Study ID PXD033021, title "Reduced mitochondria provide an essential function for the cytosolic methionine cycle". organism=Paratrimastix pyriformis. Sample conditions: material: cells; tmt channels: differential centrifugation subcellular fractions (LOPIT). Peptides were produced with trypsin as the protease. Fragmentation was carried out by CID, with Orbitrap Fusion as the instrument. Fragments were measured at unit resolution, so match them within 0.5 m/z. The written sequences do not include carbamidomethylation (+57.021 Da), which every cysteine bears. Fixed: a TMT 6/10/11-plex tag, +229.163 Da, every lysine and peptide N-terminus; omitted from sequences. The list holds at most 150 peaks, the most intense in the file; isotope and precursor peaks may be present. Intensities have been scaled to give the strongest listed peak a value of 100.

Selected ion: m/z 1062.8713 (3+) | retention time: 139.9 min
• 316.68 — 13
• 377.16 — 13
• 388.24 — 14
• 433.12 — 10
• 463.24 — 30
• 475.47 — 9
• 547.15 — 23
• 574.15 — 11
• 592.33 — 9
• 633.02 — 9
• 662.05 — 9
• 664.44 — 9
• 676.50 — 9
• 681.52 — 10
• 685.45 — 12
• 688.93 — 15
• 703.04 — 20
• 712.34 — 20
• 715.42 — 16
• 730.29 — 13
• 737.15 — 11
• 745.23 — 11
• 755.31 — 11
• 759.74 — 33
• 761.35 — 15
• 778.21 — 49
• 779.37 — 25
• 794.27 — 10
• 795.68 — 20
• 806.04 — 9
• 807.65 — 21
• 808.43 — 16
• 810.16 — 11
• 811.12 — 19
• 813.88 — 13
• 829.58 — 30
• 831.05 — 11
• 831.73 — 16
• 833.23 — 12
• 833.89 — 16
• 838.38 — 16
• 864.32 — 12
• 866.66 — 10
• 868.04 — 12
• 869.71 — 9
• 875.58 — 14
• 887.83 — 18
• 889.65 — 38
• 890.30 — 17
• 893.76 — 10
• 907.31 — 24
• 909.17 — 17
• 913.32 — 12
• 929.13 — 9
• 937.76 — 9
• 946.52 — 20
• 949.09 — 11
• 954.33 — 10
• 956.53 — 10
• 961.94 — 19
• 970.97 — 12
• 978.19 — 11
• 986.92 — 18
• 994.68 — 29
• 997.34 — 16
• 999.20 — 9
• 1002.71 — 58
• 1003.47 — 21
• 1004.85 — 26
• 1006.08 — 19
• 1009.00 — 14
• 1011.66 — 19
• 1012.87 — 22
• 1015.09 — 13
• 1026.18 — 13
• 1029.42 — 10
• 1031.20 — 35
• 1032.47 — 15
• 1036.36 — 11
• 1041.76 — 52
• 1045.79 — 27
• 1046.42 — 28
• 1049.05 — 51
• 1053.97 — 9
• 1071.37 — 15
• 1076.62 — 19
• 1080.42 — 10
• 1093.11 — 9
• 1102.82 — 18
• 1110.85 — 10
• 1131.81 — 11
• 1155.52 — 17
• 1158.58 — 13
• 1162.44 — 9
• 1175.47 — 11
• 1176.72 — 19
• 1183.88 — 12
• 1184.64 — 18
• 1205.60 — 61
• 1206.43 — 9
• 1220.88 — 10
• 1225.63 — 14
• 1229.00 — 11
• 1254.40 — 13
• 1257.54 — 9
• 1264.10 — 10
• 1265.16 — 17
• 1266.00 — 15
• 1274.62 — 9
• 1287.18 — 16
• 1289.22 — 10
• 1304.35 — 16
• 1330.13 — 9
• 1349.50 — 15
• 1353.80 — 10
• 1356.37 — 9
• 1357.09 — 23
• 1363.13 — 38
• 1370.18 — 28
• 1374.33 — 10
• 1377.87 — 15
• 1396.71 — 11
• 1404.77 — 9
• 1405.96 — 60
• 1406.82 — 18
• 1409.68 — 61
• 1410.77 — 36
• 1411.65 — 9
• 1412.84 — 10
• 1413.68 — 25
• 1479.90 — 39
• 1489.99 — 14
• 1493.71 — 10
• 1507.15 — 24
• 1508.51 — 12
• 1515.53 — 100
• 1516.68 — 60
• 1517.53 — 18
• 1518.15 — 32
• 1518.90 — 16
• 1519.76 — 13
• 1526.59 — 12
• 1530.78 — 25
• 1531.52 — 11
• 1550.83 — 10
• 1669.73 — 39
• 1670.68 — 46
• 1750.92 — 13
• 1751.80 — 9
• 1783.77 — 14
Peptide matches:
1) FVCTTVRPTLLPYPELYEWEGCAR, 99%
PTMs: only the fixed ones; Formula: C143[13C]4H221N34[15N]O40S2; Calculated monoisotopic mass: 3185.5881 Da; Precursor mass error: +1.2 ppm; Bonds covered: 12 of 23; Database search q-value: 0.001; Protein match: Dynein regulatory complex subunit 7 (PAPYR_1089, A0ABQ8UTJ0); Measured neutral mass: 3185.592 Da; Stretches of unproven order: C3-T4, V6-P8, T9-L10, P12-Y13, P14-E15, L16-Y17, W19-E20, G21-R24
Peak assignments: 463.24 y4 | 778.21 y6 | 907.31 y7 | 1409.68 y11 | 1669.73 y13 | 999.20 y16^2 | 1225.63 y20^2 | 1356.37 y22^2 | 1405.96 y23^2 | 838.38 b5 | 1404.77 b10 | 703.04 b10^2 | 759.74 b11^2 | 889.65 b13^2 | 1002.71 b15^2 | 1205.60 b18^2 | 1363.13 b20^2 | 388.24 y3-18 | 761.35 y6-17 | 1076.62 b7-17 | 592.33 y5 or y9^2 | 779.37 y6 13C | 1410.77 y11 13C | 1670.68 y13 13C